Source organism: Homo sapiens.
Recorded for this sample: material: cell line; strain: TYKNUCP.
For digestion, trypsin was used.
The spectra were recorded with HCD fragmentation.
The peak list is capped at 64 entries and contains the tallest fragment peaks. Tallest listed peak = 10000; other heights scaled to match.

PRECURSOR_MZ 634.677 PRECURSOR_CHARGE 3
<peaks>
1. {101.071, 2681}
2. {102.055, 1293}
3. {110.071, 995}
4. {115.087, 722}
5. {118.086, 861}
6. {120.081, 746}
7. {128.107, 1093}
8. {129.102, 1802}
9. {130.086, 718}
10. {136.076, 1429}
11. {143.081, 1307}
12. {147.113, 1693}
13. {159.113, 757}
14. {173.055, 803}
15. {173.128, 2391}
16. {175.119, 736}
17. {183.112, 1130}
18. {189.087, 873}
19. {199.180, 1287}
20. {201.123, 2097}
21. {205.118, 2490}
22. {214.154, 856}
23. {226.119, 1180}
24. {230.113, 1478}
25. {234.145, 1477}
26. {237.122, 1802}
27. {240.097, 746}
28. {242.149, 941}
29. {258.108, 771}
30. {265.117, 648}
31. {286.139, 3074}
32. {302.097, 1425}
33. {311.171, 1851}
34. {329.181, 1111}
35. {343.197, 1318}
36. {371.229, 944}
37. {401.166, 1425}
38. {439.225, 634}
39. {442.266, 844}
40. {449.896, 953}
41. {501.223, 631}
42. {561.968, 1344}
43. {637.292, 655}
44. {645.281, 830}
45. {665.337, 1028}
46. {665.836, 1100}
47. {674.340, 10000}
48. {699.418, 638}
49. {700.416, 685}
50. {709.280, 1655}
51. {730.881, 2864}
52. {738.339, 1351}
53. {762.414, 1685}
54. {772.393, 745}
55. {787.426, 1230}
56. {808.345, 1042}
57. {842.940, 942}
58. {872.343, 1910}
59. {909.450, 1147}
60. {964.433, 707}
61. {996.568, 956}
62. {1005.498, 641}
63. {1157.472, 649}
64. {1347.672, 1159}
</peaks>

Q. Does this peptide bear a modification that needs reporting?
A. Negative.

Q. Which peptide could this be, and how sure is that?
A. VTQLLPQNVHSHNSISK - 99%

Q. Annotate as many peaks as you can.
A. 101.07 imm Q, 110.07 imm H, 129.10 y1-H2O, 130.09 y1-NH3, 147.11 y1, 173.13 a2, 183.11 b2-H2O, 201.12 b2, 234.15 y2, 311.17 b3-H2O, 329.18 b3, 343.20 internal TQL, 442.27 b4, 665.34 y12-H2O^2, 665.84 y12-H2O^2 iso1, 674.34 y12^2, 730.88 y13^2, 772.39 y7, 787.43 y14^2, 842.94 y15-NH3^2, 909.45 y8, 1347.67 y12

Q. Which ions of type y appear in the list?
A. y1, y2, y7, y8, y12, y13 and y14.

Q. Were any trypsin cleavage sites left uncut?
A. No, none.